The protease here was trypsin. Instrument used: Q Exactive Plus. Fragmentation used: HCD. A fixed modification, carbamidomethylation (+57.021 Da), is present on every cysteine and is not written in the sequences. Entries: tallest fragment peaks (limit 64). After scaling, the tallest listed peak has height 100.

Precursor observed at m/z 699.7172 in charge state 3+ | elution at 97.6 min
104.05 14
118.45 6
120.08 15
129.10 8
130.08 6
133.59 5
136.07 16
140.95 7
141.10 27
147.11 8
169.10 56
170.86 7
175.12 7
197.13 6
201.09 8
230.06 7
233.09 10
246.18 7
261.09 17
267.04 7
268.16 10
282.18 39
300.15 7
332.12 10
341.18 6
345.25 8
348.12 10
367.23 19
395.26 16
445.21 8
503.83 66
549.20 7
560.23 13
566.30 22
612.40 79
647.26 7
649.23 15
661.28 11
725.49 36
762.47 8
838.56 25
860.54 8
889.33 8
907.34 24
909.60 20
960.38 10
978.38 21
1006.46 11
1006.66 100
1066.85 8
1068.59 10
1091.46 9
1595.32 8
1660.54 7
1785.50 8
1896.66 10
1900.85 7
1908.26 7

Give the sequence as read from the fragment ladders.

Precursor m/z 699.7172 at 3+ works out to 2096.130 Da neutral mass.

y series read C-terminus first; origin at water plus a proton (19.018):
y1 147.11: +128.09 = K
y2 246.18: +99.07 = V
y3 345.25: +99.07 = V
y? 612.40: +267.15 = residues not identified by this step
y? 725.49: +113.09 = L/I
y? 838.56: +113.07 = L/I
y? 909.60: +71.04 = A
y? 1006.66: +97.06 = P
Gap from the last y ion to MH+: 1090.48 = residues not identified by this step

b series, N-terminal end first, starting from the mass of a proton (1.007):
b2 261.09: +260.08 = a gap that may be E + M (this step gives no order)
b3 332.12: +71.03 = A
b4 445.21: +113.09 = L/I
b5 560.23: +115.02 = D
b6 661.28: +101.05 = T
b8 907.34: +246.06 = a gap that may be D + M (this step gives no order)
b9 978.38: +71.04 = A
b10 1091.46: +113.08 = L/I

From these steps alone: [260.08]ALDT[246.06]ALPALL[267.15]VVK. Each L may be isoleucine.

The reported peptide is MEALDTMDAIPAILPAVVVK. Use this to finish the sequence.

260.08: ME, 260.083 by calculation
246.06: MD, 246.067 by calculation
267.15: PAV, 267.158 by calculation
Peptide mass: 2096.126 Da (calculated).

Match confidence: almost certain, 99%
Assigned peaks: y10+ at 1006.66; y6+ at 612.40; y10++ at 503.83; int(PA) at 169.10; int(AIP) at 282.18; y7+ at 725.49; int(PA-CO) at 141.10; y8+ at 838.56; b8+ at 907.34; b9+ at 978.38; y9+ at 909.60; int(PAVV) at 367.23; b2+ at 261.09; int(IPAI) at 395.26; immonium M at 104.05; b5+ at 560.23; b6+ at 661.28; b9-H2O+ at 960.38; int(PAV) at 268.16; a2+ at 233.09; b3+ at 332.12; int(DTM) at 348.12; b10+ at 1091.46; y1+ at 147.11; y3+ at 345.25; b4+ at 445.21; y1-H2O+ at 129.10; int(EA) at 201.09; b8-H2O+ at 889.33; int(ALD) at 300.15; y2+ at 246.18; y1-NH3+ at 130.08